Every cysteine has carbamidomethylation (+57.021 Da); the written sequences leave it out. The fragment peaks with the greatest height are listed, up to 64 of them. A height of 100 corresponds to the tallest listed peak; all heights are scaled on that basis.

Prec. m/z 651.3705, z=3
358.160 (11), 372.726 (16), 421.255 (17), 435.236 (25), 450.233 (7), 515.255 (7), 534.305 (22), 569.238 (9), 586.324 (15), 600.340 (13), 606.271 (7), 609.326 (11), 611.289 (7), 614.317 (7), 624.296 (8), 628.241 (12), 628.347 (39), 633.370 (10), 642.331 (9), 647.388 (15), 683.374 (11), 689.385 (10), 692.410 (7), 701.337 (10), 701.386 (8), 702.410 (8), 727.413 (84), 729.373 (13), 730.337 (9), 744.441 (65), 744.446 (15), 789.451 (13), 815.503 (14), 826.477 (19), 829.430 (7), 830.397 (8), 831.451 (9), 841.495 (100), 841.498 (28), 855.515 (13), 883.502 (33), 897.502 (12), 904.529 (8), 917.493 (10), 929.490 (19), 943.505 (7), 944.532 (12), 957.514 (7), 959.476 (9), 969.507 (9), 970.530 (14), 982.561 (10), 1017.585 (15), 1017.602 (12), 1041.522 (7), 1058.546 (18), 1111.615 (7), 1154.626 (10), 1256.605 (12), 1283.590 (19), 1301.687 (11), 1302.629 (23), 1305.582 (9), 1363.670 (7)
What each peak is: y3 +PYR 435.236; y4 +V 534.305; y5 +I 647.388; y6 +P 744.441; y6(2+) 372.726; y7 +P 841.495; y7(2+) 421.255; y8 +E 970.530; b5 628.347; b6 +V 727.413; b7 +V 826.477; b8 +G 883.502; b9 +V 982.561; b10 +E 1111.615
Candidate peptides:
1. HITLYVVGVEPPIVPYR: 0.99
Error: -1.8 ppm
Precursor neutral mass: 1951.090 Da

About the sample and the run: The sample is from Adineta vaga. Experimental condition: material: whole animal soluble protein extract. The protease used was trypsin. The spectra were recorded on timsTOF Pro.